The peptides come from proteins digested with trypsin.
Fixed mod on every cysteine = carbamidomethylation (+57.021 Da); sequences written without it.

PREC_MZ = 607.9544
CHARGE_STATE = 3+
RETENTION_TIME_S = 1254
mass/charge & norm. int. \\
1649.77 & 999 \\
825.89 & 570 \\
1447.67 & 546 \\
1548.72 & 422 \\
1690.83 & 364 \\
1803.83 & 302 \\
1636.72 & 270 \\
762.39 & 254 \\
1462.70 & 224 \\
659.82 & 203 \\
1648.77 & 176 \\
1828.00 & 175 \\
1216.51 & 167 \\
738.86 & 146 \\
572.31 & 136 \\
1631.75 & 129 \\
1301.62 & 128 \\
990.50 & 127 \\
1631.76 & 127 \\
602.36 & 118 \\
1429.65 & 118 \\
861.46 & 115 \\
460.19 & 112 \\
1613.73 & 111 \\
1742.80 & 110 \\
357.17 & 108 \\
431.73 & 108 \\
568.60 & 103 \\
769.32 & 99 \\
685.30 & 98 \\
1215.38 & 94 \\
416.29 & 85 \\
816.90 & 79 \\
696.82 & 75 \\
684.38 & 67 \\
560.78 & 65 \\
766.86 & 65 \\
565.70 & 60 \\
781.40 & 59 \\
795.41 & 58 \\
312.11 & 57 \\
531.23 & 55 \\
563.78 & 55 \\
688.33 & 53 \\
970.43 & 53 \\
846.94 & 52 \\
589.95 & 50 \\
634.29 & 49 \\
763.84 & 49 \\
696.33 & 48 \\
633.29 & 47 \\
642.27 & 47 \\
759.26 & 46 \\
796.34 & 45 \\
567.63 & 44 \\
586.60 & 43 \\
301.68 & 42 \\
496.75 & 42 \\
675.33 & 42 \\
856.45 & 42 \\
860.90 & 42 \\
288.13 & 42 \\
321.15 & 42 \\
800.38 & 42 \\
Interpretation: TATTEQAQ[Deamidated]EVCADIRK
Conf.: more likely than not
Not ruled out: TATTEQ[Deamidated]AQEVCADIRK, less likely
The fragments leave the site open.
Marked peaks, taking the likeliest candidate: 301.68 -> y5++ | 357.17 -> b4-H2O | 416.29 -> y3 | 602.36 -> y5 | 659.82 -> y11++ | 685.30 -> b7-H2O | 762.39 -> y6 | 860.90 -> y15++ | 861.46 -> y7 | 990.50 -> y8 | 1301.62 -> y11-NH3 | 1447.67 -> y12 | 1548.72 -> y13 | 1631.76 -> y14-H2O | 1649.77 -> y14